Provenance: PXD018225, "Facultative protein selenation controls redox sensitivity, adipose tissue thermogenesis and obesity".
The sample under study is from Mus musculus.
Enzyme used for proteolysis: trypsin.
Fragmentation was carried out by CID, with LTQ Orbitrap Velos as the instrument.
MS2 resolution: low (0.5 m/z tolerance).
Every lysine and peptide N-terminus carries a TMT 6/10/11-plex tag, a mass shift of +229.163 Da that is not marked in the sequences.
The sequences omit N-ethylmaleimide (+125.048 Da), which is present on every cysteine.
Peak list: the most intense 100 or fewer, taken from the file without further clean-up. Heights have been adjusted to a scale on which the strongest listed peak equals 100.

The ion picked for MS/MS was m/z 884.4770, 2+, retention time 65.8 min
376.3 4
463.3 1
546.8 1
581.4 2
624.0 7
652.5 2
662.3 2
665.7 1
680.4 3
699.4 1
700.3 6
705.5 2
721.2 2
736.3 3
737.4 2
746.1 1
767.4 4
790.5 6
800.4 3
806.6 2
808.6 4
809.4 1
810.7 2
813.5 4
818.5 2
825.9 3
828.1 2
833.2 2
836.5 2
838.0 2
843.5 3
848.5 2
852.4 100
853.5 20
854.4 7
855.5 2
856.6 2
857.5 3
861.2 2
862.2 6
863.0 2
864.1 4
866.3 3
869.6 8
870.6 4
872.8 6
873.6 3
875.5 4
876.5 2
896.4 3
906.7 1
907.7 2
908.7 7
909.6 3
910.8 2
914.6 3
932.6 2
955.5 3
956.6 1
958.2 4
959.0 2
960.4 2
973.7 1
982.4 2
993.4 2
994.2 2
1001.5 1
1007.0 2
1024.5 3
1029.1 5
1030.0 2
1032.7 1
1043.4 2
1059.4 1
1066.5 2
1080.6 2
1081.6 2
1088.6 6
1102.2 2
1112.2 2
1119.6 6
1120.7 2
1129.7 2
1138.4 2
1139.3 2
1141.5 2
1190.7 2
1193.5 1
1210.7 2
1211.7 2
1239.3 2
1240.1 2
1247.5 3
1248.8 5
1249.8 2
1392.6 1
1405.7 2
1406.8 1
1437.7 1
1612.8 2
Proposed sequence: TYSVSFPM(ox)FSK (prob. 90%)
Molecular formula: C77[13C]8H128N14[15N]2O22S | Calculated mass: 1766.9319 Da | Bonds covered: 5 of 10 | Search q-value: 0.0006 | Protein match: Glutathione peroxidase 7 (Gpx7, Q99LJ6) | Protein positions: 106-116 | Precursor neutral mass: 1766.939 Da
Fragment ions: 1088.6 [y7], 767.4 [b5], 875.5 [parent-18(2+)], 376.3 [y1], 896.4 [b6-18], 680.4 [b4], 914.6 [b6], 581.4 [b3], 836.5 [y5-18]